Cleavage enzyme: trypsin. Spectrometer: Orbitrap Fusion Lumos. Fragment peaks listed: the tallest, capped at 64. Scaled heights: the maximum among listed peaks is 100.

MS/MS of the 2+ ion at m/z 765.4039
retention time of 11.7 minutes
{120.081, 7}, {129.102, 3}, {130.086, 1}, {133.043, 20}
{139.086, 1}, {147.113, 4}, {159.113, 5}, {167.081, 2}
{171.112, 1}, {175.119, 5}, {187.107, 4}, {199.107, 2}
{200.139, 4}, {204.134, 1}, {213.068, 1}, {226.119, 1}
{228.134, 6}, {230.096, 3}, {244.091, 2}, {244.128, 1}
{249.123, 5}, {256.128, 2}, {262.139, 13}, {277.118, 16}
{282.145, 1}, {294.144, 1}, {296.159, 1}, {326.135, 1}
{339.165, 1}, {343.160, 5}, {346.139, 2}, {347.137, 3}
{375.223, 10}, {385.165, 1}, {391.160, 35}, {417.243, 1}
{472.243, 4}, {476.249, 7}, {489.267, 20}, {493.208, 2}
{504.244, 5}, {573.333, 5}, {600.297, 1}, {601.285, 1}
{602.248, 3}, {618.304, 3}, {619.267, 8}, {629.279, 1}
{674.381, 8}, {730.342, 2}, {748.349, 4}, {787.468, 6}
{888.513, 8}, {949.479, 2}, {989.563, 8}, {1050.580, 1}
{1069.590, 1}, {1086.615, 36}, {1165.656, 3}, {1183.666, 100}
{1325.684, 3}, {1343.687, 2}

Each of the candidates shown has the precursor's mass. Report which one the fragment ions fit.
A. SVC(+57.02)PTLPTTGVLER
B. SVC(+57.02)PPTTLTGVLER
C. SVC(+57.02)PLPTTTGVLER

The answer is B. Per candidate, the matched b and y ions number 9 for A, 12 for B and 9 for C.

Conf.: 0.99
Interpreted peaks:
y1: 175.119
y3: 417.243
y5: 573.333
y6: 674.381
y7: 787.468
y8: 888.513
y9: 989.563
y10: 1086.615
y11: 1183.666
y12: 1343.687
b2: 187.107
b3: 347.137
y10-NH3: 1069.590
y11-H2O: 1165.656
y12-H2O: 1325.684
a2: 159.113
internal PT-CO: 171.112
internal PT: 199.107
internal PPT: 296.159
C(cam) immonium: 133.043